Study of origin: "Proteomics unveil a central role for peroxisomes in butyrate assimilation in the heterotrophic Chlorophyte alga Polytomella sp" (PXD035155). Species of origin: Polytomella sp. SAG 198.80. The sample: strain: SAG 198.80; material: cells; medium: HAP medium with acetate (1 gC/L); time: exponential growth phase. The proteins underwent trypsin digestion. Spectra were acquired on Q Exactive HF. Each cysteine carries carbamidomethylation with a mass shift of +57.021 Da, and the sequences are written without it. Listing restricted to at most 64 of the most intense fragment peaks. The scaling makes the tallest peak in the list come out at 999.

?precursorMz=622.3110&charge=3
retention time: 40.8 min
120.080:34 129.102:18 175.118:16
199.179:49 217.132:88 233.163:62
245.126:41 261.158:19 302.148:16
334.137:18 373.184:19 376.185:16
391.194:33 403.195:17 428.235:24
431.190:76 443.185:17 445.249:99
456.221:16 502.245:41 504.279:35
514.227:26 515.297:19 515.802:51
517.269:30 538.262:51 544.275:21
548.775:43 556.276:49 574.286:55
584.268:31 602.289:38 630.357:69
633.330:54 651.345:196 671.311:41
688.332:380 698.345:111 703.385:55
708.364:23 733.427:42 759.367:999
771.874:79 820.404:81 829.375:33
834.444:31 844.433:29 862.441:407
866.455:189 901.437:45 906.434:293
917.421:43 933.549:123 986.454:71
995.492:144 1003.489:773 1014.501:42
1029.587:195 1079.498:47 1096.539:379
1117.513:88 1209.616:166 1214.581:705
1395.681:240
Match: LFDKFPNPFANEQAAR [secure]
Formula: C86H125N23O24; Explained intensity: 63%; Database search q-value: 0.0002; Protein match: Cytochrome c domain-containing protein (PPAR00522_LOCUS13016, A0A7S0V9L0); Location: 155-170; Neutral mass: 1863.911 Da; Residues whose order the peaks leave open: L1-F2, P6-N7, Q13-A15
Assigned peaks: Imm-F at 120.080 | y1 at 175.118 | int. FP-CO at 217.132 | a2 at 233.163 | int. FP at 245.126 | b2 at 261.158 | b3 at 376.185 | int. FDK at 391.194 | int. ANEQ at 443.185 | y4 at 445.249 | int. FPNP at 456.221 | y9(2+) at 502.245 | b4 at 504.279 | int. FDKF at 538.262 | y5-H2O at 556.276 | y5 at 574.286 | b5-H2O at 633.330 | b5 at 651.345 | y6-NH3 at 671.311 | y6 at 688.332 | y7 at 759.367 | a7 at 834.444 | b7-H2O at 844.433 | b7 at 862.441 | y8 at 906.434 | y9-NH3 at 986.454 | y9 at 1003.489 | y11 at 1214.581
Likely interfering peptide: IIPFGEITEYEKEGLK (3+, m/z 622.66): y7 at 866.455 | y8 at 995.492 | y9 at 1096.539 | y12 at 1395.681